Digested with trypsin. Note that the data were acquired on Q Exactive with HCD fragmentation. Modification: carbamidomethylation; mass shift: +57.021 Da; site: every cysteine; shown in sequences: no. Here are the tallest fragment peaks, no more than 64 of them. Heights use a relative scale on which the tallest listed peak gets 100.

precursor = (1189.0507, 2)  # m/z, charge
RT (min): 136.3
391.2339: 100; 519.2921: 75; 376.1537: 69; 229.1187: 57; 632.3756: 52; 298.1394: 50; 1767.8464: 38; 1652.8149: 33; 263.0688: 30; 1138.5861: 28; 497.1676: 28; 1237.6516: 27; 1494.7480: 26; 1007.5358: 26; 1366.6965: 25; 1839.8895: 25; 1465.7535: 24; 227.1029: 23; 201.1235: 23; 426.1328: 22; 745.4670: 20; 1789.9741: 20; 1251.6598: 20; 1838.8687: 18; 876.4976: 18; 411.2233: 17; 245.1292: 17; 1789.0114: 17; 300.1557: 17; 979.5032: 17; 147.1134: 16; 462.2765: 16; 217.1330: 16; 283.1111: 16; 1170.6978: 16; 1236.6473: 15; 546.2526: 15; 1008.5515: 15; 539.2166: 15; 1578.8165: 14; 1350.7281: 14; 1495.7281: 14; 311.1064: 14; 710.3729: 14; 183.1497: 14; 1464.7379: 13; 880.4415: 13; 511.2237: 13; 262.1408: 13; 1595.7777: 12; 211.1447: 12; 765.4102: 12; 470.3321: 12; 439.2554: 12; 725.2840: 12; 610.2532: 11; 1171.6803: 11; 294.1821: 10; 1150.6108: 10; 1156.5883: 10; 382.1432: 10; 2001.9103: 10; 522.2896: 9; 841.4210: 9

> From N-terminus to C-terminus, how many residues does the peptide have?
Length: 21 residues.

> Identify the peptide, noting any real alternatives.
IDM[Oxidation]YADGTQDLMMMIIGAPFK 0.99

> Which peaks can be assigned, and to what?
391.2339 = y3, 519.2921 = y5, 376.1537 = b3, 229.1187 = b2, 632.3756 = y6, 1767.8464 = y16, 1652.8149 = y15, 263.0688 = internal DM[Oxidation], 1138.5861 = y10, 497.1676 = internal DM[Oxidation]YA, 1494.7480 = y13, 1007.5358 = y9, 1366.6965 = y12, 201.1235 = a2, 426.1328 = internal DM[Oxidation]Y, 745.4670 = y7, 1251.6598 = y11, 1838.8687 = y17, 876.4976 = y8, 245.1292 = internal LM, 147.1134 = y1, 462.2765 = y4, 283.1111 = internal M[Oxidation]Y-CO, 546.2526 = b5-CH4SO, 539.2166 = b4, 311.1064 = internal M[Oxidation]Y, 511.2237 = a4, 1595.7777 = y14, 725.2840 = b6, 610.2532 = b5, 294.1821 = y2, 382.1432 = internal M[Oxidation]YA, 2001.9103 = y18

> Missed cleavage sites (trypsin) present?
Missed sites: 0.

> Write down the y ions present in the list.
y1, y2, y3, y4, y5, y6, y7, y8, y9, y10, y11, y12, y13, y14, y15, y16, y17 and y18.